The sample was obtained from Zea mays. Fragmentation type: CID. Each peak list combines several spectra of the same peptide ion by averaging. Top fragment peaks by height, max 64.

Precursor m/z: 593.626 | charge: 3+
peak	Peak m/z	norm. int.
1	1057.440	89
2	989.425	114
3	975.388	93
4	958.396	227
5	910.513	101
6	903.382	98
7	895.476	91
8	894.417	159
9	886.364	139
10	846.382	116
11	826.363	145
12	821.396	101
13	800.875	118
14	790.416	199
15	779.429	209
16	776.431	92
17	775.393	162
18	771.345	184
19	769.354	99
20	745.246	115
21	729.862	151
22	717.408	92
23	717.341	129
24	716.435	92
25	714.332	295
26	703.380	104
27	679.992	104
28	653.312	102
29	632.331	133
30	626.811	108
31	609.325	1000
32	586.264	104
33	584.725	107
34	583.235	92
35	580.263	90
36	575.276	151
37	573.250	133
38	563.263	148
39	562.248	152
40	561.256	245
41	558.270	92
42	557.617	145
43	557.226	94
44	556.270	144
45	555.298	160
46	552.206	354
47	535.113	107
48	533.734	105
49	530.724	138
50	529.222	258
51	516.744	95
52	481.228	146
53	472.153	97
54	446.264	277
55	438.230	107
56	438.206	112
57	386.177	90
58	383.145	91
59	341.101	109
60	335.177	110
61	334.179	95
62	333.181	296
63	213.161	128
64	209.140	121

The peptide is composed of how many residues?
15 residues long.

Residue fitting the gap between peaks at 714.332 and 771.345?
It works out to 57.013, which fits glycine (G) (residue mass 57.021).

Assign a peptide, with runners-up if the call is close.
HVC(cam)FK(ac)GDNGLYLSAR
Conf.: probable, 95%

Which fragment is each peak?
a2: 209.140
y3: 333.181
y3 iso1: 334.179
b6++: 386.177
y8-H2O++: 438.230
y4: 446.264
b9++: 529.222
y5: 609.325
b5: 714.332
b6: 771.345
y7: 779.429
y14++: 821.396
b7: 886.364
b9: 1057.440